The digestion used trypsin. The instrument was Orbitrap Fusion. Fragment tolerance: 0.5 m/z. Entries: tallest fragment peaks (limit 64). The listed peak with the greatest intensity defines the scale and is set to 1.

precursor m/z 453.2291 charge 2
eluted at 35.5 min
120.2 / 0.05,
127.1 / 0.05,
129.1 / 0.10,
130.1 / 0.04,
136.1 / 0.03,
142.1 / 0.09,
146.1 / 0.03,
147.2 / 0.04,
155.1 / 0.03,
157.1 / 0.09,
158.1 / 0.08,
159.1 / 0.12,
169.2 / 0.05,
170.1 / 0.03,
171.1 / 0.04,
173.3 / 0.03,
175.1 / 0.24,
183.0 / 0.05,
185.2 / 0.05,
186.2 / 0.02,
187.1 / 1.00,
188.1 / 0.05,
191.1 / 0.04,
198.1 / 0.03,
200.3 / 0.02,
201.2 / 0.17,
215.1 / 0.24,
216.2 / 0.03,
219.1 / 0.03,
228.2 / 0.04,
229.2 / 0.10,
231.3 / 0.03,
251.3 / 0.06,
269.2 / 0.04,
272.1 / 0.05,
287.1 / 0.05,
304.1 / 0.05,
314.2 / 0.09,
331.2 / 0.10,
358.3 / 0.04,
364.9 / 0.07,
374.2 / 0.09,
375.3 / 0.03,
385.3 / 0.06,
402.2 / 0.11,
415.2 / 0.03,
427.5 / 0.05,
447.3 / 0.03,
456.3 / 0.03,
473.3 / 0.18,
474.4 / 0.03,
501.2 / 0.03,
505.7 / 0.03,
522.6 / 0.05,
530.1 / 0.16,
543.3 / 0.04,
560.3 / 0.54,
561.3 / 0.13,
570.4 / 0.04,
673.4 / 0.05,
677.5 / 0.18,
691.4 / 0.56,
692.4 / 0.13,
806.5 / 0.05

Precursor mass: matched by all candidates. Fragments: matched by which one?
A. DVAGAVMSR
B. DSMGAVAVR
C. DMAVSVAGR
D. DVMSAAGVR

The answer is DVMSAAGVR, option D.

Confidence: high, 99%
Fragment matches: y1 (175.1) | y3 (331.2) | y4 (402.2) | y5 (473.3) | y6 (560.3) | y7 (691.4) | b2 (215.1) | y1-H2O (157.1) | y3-NH3 (314.2) | y4-NH3 (385.3) | y5-NH3 (456.3) | y6-NH3 (543.3) | y7-H2O (673.4) | b4-H2O (415.2) | a2 (187.1) | y5 isotope (474.4) | y6 isotope (561.3) | y7 isotope (692.4)